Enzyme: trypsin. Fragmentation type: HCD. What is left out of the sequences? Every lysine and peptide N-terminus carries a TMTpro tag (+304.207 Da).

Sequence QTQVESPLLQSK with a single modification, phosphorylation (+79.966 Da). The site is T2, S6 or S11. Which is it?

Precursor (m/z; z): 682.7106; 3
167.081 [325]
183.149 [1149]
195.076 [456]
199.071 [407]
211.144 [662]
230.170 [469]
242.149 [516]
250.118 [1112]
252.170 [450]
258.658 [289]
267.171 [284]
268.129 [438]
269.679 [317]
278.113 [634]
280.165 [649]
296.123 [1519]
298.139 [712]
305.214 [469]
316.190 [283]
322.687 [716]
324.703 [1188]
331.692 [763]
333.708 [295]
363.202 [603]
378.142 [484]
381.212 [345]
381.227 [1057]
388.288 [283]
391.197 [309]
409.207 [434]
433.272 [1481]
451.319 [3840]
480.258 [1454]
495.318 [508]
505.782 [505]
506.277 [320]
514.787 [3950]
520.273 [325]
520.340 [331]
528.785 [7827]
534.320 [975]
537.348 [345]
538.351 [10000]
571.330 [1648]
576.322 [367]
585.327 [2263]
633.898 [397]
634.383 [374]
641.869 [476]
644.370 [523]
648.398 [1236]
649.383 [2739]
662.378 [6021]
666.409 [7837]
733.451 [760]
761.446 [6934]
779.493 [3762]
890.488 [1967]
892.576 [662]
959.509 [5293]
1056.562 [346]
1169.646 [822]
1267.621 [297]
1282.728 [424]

Compatible with b3 at 662.378, b4 at 761.446 and b5 at 890.488: S6. Not compatible: T2. The modification must be on S6, not on S11, to fit y2 at 538.351, y3 at 666.409 and y4 at 779.493. Modification site S6, peptide QTQVES(ph)PLLQSK.

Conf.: firm, 99%
Labelled peaks:
mz,ion
183.149,PL-CO internal
211.144,PL internal
242.149,LQ internal
269.679,y2 2+
305.214,intact tag
324.703,y3-H2O 2+
333.708,y3 2+
378.142,S(ph)PL internal
433.272,b1
451.319,y1
495.318,y6 2+
520.340,y2-H2O
534.320,b2
538.351,y2
634.383,a3
644.370,b3-H2O
648.398,y3-H2O
649.383,y3-NH3
662.378,b3
666.409,y3
733.451,a4
761.446,b4
779.493,y4
890.488,b5
892.576,y5
959.509,b6-H3PO4
1056.562,b7-H3PO4
1169.646,b8-H3PO4
1267.621,b8
1282.728,b9-H3PO4